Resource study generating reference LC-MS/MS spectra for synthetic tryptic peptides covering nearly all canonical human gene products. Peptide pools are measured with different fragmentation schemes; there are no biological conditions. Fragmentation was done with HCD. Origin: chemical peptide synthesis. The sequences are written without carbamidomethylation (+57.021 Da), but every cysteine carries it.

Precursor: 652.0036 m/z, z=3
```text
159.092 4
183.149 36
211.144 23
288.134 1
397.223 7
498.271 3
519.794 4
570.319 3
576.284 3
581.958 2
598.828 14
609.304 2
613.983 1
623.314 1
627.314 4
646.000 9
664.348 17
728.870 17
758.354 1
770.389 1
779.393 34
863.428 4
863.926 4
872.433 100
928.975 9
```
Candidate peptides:
- PIWTEMGTPLRGSQAPGR - 0.90
Mods: none; Elemental formula: C85H136N26O25S; Monoisotopic mass: 1952.9891 Da; Share of listed intensity explained: 98%; Bond coverage: 8 of 17
What each peak is:
m/z 159.092: W immonium
m/z 183.149: a2
m/z 211.144: b2
m/z 288.134: int(WT)
m/z 397.223: b3
m/z 498.271: b4
m/z 519.794: y10(2+)
m/z 570.319: y11(2+)
m/z 581.958: y16(3+)
m/z 598.828: y12(2+)
m/z 609.304: b5-18
m/z 627.314: b5
m/z 646.000: prec-18(3+)
m/z 664.348: y13(2+)
m/z 728.870: y14(2+)
m/z 758.354: b6
m/z 770.389: y15-18(2+)
m/z 779.393: y15(2+)
m/z 863.428: y16-18(2+)
m/z 863.926: y16-17(2+)
m/z 872.433: y16(2+)
m/z 928.975: y17(2+)